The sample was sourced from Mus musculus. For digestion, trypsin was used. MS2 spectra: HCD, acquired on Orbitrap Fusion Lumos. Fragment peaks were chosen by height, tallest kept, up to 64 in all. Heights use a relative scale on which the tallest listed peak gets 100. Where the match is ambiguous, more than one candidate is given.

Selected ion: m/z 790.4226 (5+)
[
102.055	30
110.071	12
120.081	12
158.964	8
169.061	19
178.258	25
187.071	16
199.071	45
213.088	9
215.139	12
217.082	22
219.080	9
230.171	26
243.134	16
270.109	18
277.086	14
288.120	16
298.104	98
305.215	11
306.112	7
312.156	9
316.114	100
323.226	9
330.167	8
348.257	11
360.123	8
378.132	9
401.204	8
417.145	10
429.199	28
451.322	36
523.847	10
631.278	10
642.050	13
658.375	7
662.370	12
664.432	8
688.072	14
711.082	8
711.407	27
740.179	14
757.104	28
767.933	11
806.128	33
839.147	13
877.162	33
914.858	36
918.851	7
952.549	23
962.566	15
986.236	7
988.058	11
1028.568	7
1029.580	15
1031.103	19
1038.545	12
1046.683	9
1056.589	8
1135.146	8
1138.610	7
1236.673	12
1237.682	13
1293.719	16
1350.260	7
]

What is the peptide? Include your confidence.
[Acetyl]-GSELESAM[Oxidation]ETLINVFHAHSGK[TMTpro]EGDK[TMTpro]YK[TMTpro] (0.99)

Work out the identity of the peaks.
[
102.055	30 immonium E
110.071	12 immonium H
120.081	12 immonium F
158.964	8 ?
169.061	19 b2-H2O
178.258	25 ?
187.071	16 b2
199.071	45 internal-SE-H2O
213.088	9 ?
215.139	12 internal-TL
217.082	22 internal-SE
219.080	9 internal-AM[Oxidation]
230.171	26 ?
243.134	16 internal-EL
270.109	18 ?
277.086	14 internal-M[Oxidation]E
288.120	16 a3
298.104	98 b3-H2O
305.215	11 intact tag
306.112	7 internal-SAM[Oxidation]
312.156	9 internal-SEL-H2O
316.114	100 b3
323.226	9 ?
330.167	8 internal-SEL
348.257	11 ?
360.123	8 internal-M[Oxidation]ET-H2O
378.132	9 internal-M[Oxidation]ET
401.204	8 a4
417.145	10 ?
429.199	28 b4
451.322	36 y1
523.847	10 y3++
631.278	10 ?
642.050	13 y9+++
658.375	7 ?
662.370	12 ?
664.432	8 ?
688.072	14 ?
711.082	8 ?
711.407	27 y11+++
740.179	14 ?
757.104	28 y12+++
767.933	11 ?
806.128	33 y13+++
839.147	13 y14+++
877.162	33 y15+++
914.858	36 y16+++
918.851	7 ?
952.549	23 y17+++
962.566	15 y9++
986.236	7 y18+++
988.058	11 ?
1028.568	7 ?
1029.580	15 ?
1031.103	19 y10++
1038.545	12 ?
1046.683	9 y3
1056.589	8 ?
1135.146	8 y12++
1138.610	7 ?
1236.673	12 ?
1237.682	13 ?
1293.719	16 ?
1350.260	7 ?
]

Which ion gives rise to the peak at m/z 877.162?
mz=877.162; ion=y15+++; description=the last 15 residues (NVFHAHSGKEGDKYK), charge 3+

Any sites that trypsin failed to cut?
Uncut after K21 and K25; total 2.

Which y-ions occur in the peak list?
y1, y3, y9, y10, y11, y12, y13, y14, y15, y16, y17 and y18.

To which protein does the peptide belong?
Protein S100 (S100a1, Q91V77), residues 2 to 28.